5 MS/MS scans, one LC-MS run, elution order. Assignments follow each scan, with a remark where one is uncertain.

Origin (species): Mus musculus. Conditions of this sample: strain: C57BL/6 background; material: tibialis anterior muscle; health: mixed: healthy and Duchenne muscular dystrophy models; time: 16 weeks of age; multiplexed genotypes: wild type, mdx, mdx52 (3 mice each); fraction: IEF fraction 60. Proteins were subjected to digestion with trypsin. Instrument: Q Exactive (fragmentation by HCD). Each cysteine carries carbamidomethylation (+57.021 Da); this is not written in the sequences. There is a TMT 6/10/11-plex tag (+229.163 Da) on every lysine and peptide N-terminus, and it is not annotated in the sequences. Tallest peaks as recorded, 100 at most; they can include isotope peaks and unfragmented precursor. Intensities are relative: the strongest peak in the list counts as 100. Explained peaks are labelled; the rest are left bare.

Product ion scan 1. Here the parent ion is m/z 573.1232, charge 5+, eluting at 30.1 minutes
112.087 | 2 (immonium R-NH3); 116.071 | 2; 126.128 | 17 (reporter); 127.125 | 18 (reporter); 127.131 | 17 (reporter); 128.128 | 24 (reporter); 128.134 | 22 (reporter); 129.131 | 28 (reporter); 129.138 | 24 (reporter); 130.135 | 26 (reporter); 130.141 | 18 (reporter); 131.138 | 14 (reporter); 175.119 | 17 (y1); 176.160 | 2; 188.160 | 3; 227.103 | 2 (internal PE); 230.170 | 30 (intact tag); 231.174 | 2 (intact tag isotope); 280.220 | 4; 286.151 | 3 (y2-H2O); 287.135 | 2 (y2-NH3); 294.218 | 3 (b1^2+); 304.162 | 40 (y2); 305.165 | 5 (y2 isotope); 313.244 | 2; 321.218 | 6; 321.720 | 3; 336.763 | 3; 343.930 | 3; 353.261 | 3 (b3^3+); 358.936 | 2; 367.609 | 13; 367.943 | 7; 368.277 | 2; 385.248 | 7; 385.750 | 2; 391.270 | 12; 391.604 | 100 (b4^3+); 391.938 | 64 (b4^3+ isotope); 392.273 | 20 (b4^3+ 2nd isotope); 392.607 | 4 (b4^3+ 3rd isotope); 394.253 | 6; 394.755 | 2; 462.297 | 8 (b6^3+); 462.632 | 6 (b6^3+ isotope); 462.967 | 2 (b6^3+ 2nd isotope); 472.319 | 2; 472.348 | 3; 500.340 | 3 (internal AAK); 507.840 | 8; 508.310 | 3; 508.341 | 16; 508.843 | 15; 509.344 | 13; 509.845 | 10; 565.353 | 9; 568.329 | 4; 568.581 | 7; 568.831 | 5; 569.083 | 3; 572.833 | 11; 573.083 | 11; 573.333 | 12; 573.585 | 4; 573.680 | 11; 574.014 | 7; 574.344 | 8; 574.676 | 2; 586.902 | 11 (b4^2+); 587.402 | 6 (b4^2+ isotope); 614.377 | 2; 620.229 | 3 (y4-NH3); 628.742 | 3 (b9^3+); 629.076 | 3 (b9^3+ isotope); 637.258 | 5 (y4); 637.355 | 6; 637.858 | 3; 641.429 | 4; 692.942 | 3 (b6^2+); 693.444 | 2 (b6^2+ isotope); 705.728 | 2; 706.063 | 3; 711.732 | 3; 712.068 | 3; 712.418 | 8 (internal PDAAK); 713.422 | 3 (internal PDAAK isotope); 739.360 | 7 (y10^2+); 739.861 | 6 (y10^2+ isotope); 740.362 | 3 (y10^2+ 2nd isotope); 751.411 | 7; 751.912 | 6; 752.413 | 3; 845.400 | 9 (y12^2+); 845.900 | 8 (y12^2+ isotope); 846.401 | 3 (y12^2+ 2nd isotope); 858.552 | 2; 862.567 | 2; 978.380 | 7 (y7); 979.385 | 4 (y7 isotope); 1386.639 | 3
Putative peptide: KIKDPDAAKPEDW[+31.9898]DER
Posterior probability: 0.90

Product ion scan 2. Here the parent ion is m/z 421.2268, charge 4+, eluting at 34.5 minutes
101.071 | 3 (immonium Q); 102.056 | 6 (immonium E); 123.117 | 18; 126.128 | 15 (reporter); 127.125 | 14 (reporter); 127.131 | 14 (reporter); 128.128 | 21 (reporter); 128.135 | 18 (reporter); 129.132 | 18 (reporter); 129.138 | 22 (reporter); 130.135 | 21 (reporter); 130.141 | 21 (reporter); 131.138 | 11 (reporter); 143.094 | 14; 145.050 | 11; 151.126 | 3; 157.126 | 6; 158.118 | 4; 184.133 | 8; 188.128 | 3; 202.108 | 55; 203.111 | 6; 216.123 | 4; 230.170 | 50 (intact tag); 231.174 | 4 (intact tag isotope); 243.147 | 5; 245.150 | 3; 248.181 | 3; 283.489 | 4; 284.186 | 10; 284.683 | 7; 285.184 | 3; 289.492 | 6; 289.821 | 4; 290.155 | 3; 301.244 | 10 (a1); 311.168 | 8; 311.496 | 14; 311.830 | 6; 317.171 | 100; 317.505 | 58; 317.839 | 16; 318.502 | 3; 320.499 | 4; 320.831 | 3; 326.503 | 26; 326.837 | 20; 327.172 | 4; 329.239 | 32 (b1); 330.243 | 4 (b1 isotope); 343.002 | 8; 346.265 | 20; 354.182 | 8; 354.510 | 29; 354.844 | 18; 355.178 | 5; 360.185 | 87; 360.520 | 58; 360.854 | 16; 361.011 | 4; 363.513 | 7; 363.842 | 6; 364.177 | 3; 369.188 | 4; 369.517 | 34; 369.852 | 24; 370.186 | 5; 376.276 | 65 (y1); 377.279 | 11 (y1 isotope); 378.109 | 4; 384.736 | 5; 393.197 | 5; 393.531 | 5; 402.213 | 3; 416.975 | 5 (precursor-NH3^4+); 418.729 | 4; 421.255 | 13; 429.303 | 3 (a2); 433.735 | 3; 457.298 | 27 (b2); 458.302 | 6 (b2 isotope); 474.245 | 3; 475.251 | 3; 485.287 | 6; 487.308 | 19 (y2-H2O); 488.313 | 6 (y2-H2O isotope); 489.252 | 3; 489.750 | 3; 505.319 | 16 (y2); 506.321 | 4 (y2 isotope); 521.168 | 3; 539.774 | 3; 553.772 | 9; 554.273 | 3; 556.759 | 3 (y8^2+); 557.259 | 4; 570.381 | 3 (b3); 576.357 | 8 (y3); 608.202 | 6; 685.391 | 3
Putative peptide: VQLSGPQEAEK and a calcium ion in place of two protons (+37.947 Da), position not fixed by the fragments
Posterior probability: 0.90

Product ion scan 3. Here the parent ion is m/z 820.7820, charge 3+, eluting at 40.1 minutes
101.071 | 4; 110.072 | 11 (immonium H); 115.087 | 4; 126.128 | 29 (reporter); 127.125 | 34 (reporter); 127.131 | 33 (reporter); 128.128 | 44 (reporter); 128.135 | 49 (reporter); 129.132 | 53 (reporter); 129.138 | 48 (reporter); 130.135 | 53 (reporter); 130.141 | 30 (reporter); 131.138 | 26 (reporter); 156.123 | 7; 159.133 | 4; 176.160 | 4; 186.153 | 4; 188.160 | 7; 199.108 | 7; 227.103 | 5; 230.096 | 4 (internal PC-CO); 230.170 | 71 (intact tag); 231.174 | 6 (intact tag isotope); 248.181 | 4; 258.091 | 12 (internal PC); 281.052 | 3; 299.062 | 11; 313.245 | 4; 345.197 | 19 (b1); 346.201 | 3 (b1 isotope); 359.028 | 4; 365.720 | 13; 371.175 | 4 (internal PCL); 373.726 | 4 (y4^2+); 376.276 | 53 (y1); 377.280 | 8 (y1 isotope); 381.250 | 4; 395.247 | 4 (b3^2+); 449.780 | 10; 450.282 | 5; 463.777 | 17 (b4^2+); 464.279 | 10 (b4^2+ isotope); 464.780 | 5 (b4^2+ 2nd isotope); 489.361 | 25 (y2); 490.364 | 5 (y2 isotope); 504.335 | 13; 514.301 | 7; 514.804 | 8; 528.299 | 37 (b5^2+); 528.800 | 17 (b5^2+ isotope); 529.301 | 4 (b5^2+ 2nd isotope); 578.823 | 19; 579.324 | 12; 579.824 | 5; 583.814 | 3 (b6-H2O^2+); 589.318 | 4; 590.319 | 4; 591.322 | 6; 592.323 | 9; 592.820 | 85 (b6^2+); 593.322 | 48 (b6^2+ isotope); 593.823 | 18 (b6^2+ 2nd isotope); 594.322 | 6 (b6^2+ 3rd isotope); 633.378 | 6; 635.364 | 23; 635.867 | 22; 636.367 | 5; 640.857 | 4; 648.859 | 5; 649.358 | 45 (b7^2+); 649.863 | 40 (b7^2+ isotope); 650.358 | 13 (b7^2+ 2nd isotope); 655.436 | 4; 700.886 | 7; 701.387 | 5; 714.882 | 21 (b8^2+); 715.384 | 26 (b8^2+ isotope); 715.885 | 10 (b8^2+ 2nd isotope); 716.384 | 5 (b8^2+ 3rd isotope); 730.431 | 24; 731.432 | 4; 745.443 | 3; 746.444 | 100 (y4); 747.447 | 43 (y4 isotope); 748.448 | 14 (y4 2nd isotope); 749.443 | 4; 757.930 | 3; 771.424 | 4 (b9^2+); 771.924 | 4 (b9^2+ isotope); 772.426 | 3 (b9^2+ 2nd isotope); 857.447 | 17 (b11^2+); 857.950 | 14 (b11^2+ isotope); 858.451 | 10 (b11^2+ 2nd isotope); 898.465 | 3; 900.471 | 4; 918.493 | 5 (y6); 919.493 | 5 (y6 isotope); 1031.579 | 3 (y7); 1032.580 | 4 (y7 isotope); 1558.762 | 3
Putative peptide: DSKHEELMLGDPCLK via the M+1 peak
Posterior probability: 0.99

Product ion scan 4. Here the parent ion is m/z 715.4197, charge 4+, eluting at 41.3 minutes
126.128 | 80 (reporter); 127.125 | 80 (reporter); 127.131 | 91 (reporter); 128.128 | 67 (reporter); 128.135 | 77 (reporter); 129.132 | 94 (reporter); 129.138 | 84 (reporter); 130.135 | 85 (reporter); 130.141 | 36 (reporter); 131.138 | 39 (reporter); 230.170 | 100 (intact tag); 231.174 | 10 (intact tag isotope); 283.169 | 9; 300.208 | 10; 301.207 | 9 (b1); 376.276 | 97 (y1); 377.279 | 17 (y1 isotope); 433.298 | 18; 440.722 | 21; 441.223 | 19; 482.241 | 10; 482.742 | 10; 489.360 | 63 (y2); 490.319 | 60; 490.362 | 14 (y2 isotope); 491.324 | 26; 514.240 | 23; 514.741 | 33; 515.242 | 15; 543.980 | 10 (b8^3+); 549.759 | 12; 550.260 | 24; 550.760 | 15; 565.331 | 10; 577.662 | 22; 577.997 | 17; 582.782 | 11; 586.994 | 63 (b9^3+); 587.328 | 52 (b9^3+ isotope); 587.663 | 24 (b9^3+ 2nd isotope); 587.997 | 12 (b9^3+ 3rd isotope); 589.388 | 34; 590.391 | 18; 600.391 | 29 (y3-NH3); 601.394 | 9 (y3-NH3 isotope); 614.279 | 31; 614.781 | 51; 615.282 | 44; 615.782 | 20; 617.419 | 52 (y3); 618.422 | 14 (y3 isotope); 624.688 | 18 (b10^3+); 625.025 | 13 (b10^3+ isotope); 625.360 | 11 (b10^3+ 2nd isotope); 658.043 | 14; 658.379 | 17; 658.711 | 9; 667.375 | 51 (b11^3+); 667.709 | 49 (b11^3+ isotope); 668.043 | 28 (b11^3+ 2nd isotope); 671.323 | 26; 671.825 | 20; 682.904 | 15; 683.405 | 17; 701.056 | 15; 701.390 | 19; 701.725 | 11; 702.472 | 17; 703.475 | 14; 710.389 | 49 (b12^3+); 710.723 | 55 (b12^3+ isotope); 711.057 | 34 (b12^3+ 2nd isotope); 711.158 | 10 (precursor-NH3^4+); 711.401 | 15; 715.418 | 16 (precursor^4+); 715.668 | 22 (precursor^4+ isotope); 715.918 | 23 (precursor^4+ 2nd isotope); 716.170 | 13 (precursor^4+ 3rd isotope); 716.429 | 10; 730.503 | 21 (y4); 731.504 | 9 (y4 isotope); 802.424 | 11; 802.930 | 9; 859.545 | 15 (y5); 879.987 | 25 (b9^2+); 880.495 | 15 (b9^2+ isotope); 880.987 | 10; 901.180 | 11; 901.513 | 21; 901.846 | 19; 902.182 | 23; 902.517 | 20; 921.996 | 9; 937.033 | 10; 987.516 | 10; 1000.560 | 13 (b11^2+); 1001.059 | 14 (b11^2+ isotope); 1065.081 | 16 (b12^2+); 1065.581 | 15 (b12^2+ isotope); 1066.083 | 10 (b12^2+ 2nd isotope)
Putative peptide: AQKD[-18.0106]EEKMEIQEIQLK
Posterior probability: 0.75
Runners-up: AQKDE[-18.0106]EKMEIQEIQLK (confidence 0.10)
The peaks do not settle the modification site.

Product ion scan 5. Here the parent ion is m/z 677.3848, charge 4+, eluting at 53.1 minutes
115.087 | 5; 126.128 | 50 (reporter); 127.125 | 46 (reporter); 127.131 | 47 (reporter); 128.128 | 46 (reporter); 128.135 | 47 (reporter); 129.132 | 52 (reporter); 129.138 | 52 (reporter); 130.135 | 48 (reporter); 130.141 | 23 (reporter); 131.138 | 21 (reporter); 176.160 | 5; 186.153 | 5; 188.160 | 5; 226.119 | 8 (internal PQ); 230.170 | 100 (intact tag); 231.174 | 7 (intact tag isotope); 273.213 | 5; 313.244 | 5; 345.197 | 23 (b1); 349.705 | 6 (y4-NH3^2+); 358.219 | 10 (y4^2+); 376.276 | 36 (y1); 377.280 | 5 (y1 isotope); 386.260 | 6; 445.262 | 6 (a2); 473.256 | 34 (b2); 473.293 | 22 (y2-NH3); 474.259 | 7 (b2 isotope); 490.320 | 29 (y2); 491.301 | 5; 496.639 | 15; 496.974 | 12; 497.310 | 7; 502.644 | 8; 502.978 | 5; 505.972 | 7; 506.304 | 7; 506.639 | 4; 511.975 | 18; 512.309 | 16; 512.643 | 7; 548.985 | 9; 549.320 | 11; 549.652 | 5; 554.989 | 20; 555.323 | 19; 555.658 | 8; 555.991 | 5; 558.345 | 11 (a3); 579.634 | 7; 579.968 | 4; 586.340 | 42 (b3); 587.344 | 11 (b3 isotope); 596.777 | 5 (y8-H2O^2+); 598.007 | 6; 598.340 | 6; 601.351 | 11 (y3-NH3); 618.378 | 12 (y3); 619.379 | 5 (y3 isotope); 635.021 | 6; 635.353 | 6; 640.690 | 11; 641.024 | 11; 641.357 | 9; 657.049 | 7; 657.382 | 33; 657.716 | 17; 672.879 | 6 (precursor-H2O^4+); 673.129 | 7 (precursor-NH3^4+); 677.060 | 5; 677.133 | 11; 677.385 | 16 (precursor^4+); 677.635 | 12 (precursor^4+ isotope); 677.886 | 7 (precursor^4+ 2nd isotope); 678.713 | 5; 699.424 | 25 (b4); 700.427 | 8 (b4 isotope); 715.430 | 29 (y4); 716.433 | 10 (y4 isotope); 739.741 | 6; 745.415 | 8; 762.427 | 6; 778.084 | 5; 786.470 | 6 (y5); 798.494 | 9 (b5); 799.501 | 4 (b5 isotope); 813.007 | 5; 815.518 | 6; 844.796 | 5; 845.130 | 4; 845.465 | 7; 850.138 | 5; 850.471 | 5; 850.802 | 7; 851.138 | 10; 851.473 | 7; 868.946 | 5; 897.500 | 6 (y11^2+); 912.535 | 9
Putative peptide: DQLIVDLLKEEQAPQNK + a potassium ion in place of a proton (+37.956 Da) (site open)
Posterior probability: 0.90